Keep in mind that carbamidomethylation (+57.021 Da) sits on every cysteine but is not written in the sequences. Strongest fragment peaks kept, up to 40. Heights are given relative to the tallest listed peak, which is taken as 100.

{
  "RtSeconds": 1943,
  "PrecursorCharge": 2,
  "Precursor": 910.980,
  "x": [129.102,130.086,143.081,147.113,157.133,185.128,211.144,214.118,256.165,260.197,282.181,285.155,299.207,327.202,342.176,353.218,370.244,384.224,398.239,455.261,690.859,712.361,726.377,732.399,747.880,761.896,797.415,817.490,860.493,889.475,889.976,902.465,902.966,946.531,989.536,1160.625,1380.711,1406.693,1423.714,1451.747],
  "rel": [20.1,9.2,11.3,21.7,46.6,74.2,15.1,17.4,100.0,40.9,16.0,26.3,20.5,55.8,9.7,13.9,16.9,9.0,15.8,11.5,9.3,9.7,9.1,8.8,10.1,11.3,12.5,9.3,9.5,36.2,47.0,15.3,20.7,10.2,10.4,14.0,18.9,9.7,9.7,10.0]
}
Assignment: ALAAAGYDVEKNNSR[Deamidated]IK - probable, 85%
PTMs: citrullination on R15
Chemical formula: C78H129N23O27
Intensity explained: 67%
Bond coverage: 10 of 16
Precursor neutral mass: 1819.945 Da
Residues the ladder does not order: A1-L2, Y7-V9, N12-R15
Peak identities: {"129.102": "y_1-18", "130.086": "y_1-17", "143.081": "internal-AA", "147.113": "y_1", "157.133": "a_2", "185.128": "b_2", "214.118": "internal-AAA", "256.165": "b_3", "260.197": "y_2", "299.207": "a_4", "327.202": "b_4", "370.244": "a_5", "398.239": "b_5", "455.261": "b_6", "712.361": "y_12^2", "732.399": "y_6", "747.880": "y_13^2", "860.493": "y_7", "902.465": "prec-17^2", "902.966": "prec-17^2 13C", "989.536": "y_8", "1406.693": "y_12-17", "1423.714": "y_12"}

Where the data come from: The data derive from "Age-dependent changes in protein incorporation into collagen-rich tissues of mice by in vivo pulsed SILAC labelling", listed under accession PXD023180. Origin (species): Mus musculus. Recorded for this sample: treatment: pulsed SILAC heavy lysine diet. Peptides were generated by digestion with trypsin. Fragmentation = HCD.